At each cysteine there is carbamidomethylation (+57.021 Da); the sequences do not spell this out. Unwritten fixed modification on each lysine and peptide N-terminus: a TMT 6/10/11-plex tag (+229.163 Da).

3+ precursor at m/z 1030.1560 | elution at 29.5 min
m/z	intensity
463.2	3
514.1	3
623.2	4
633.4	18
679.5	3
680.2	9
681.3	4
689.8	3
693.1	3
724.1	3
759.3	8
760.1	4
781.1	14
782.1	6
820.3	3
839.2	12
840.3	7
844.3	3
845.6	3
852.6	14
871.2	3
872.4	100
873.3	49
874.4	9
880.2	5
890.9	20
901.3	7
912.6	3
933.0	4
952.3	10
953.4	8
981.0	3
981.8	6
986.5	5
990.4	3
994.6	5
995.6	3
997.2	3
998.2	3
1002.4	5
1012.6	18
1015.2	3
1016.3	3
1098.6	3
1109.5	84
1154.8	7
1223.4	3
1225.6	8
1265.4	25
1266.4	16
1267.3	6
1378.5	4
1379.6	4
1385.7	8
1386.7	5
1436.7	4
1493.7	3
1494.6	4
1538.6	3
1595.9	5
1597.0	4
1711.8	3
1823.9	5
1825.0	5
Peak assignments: y3 +QCR = 463.2; y4 +C = 623.2; y5 +G = 680.2; y6 +T = 781.1; y7 +V = 880.2; y10 +PCQ = 1265.4; y10++ = 633.4; y11 +L = 1378.5; y11++ = 689.8; y14++ +PID = 852.6; y23++ = 1379.6; b5 = 759.3; b6 +I = 872.4; b9 +PQQ = 1225.6; b10 +C = 1385.7; b14 = 1823.9; b14++ = 912.6; y5 iso1 = 681.3; b5 iso1 = 760.1; y6 iso1 = 782.1; b6 iso1 = 873.3; y10 iso1 = 1266.4; b10 iso1 = 1386.7; b14 iso1 = 1825.0
Rank 1: TDLEAIPQQCPIDLPCQVTGCQCR
P(correct): 99%
Modifications: only the fixed ones; Formula: C124[13C]4H211N36[15N]O43S4; Theoretical neutral mass: 3087.4449 Da; Precursor error: +0.4 ppm; Matched intensity: 53%; Bonds covered: 12 of 23; From protein: Protein FAM221A (FAM221A, A4D161); Location: 86-109; Precursor neutral mass: 3087.446 Da; Residues whose order the peaks leave open: D2-A5, P7-Q9, P11-D13, P15-Q17, Q22-R24

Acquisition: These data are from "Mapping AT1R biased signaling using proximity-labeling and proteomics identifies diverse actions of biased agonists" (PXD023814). organism=Homo sapiens. Digest: trypsin. Fragmentation was carried out by CID. Expect fragment mass errors of up to 0.5 m/z.